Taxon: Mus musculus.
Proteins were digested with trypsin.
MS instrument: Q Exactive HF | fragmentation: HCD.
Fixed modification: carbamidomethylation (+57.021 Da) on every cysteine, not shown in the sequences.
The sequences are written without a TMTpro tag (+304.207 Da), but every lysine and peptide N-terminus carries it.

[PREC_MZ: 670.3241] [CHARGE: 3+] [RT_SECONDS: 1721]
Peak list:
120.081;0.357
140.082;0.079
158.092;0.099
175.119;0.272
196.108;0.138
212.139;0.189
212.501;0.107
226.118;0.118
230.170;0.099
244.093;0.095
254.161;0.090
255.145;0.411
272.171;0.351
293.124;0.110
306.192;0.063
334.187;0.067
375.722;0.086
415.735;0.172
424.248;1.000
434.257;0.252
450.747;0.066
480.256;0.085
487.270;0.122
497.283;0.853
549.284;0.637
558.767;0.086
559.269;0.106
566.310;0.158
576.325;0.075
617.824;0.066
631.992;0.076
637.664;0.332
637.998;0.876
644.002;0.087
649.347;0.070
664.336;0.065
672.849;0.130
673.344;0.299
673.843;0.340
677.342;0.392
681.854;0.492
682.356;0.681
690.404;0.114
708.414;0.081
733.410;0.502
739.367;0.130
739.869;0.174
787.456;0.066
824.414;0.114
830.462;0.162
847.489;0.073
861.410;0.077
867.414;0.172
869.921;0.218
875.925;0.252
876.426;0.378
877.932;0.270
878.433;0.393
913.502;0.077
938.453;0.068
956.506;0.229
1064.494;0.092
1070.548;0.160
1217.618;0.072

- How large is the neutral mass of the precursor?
  First m/z − 1.00728, then × 3: 2007.950 Da.

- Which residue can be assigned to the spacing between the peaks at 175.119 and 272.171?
  Taking the difference yields 97.052, in agreement with proline (P), residue mass 97.053.

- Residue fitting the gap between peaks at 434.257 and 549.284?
  The two peaks differ by 115.027; this matches aspartate (D), residue mass 115.027.

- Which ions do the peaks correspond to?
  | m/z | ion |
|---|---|
| 175.12 | y1 |
| 272.17 | y2 |
| 497.28 | y4 |
| 375.72 | y6 2+ |
| 847.49 | y7 |
| 424.25 | y7 2+ |
| 434.26 | b1 |
| 549.28 | b2 |
| 677.34 | b3 |
| 824.41 | b4 |
| 938.45 | b5 |
| 158.09 | y1-NH3 |
| 254.16 | y2-H2O |
| 255.15 | y2-NH3 |
| 480.26 | y4-NH3 |
| 733.41 | y6-NH3 |
| 830.46 | y7-NH3 |
| 415.74 | y7-NH3 2+ |
| 487.27 | y9-H3PO4 2+ |
| 617.82 | y11-H3PO4 2+ |
| 681.85 | y12-H3PO4 2+ |
| 739.37 | y13-H3PO4 2+ |
| 1064.49 | b7-H3PO4 |
| 649.35 | a3 |
| 637.66 | precursor-H3PO4 3+ |
| 226.12 | internal PQ |
| 244.09 | internal DQ |
| 576.33 | internal PPRPQ |
| 120.08 | imm. F |
| 682.36 | y12-H3PO4 2+ M+1 |
| 739.87 | y13-H3PO4 2+ M+1 |

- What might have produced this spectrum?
  EDQFNGS[+79.9663]PPRPQPR (secure, 99%)

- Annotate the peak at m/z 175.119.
  m/z: 175.119 | Ion: y1 | Description: the last residue (R), charge 1+

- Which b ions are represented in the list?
  b1, b2, b3, b4 and b5.

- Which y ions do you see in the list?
  y1, y2, y4, y6 and y7.

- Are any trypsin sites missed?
  Count: 0.